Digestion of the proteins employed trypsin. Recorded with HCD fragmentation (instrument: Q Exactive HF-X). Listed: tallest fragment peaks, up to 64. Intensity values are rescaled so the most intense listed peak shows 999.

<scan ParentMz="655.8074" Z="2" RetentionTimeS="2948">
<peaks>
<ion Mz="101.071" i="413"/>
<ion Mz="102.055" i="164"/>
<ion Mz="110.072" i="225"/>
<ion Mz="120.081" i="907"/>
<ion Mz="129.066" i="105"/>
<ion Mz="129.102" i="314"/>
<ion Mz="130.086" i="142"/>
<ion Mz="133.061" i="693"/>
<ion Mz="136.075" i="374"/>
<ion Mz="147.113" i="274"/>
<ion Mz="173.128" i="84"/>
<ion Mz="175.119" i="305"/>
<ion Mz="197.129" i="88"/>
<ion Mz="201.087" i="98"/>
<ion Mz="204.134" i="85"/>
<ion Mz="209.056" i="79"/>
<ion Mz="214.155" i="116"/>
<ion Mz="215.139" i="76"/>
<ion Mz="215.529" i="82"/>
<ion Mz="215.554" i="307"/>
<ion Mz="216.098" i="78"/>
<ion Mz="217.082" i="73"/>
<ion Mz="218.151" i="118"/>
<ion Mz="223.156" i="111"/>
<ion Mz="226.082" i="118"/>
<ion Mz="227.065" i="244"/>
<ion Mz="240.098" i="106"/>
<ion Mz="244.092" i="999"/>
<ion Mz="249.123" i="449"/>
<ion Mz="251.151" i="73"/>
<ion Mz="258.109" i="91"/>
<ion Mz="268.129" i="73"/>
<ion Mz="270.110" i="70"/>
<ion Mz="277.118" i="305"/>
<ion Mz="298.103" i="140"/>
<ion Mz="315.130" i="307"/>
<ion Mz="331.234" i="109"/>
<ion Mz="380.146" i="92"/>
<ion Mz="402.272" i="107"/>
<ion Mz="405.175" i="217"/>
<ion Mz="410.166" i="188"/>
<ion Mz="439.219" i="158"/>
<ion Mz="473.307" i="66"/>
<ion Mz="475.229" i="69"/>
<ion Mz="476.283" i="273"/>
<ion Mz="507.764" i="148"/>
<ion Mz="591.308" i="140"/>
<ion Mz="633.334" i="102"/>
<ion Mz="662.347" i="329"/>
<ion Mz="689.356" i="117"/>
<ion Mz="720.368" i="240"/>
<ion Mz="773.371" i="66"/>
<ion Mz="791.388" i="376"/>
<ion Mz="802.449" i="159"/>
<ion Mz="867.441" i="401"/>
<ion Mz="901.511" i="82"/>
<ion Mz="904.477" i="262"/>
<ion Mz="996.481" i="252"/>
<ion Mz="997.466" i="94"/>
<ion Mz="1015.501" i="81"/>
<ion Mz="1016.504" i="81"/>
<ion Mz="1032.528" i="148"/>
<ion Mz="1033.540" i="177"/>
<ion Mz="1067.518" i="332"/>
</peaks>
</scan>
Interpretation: DQAEFSC(cam)AALAK (prob. 0.99)
Modified residues: carbamidomethylation on C7
Identified fragments:
| m/z | ion |
|---|---|
| 101.071 | immonium Q |
| 102.055 | immonium E |
| 120.081 | immonium F |
| 129.102 | y_1-H2O |
| 130.086 | y_1-NH3 |
| 147.113 | y_1 |
| 216.098 | a_2 |
| 218.151 | y_2 |
| 226.082 | b_2-H2O |
| 227.065 | b_2-NH3 |
| 244.092 | b_2 |
| 298.103 | b_3-NH3 |
| 315.130 | b_3 |
| 331.234 | y_3 |
| 402.272 | y_4 |
| 473.307 | y_5 |
| 633.334 | y_6 |
| 720.368 | y_7 |
| 867.441 | y_8 |
| 996.481 | y_9 |
| 1067.518 | y_10 |